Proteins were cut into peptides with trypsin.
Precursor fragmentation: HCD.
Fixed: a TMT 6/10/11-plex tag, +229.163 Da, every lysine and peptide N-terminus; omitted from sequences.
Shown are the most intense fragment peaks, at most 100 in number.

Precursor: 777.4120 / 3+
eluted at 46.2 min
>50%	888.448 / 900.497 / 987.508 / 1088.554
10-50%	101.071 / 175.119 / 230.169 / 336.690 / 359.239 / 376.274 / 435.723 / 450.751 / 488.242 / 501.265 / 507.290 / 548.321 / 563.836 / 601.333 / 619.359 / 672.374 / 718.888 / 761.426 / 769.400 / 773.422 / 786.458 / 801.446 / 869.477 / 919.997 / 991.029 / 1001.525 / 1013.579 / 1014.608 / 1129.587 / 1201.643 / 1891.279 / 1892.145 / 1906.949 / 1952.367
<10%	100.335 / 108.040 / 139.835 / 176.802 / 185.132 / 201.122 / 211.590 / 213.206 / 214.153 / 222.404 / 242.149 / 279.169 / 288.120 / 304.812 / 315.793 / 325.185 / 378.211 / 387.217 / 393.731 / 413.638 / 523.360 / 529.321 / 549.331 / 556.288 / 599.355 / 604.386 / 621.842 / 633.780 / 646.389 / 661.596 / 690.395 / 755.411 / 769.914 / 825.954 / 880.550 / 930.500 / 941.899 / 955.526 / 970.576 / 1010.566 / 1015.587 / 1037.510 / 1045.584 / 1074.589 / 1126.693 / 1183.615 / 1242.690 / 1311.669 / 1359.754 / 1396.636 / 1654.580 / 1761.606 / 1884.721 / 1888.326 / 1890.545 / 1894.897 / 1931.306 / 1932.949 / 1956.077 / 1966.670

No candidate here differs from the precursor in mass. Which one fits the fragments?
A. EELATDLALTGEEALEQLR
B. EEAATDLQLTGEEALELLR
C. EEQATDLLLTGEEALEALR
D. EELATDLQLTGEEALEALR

D - EELATDLQLTGEEALEALR. Counting the matched b and y ions gives 7 for A, 1 for B, 10 for C and 12 for D.

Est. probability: 0.90
Peak labels:
101.071  immonium Q
175.119  y1
230.169  whole tag
288.120  internal ATD
359.239  y3
601.333  b3
672.374  b4
755.411  b5-H2O
773.422  b5
801.446  y7
888.448  b6
987.508  y9
1001.525  b7
1088.554  y10
1129.587  b8
1201.643  y11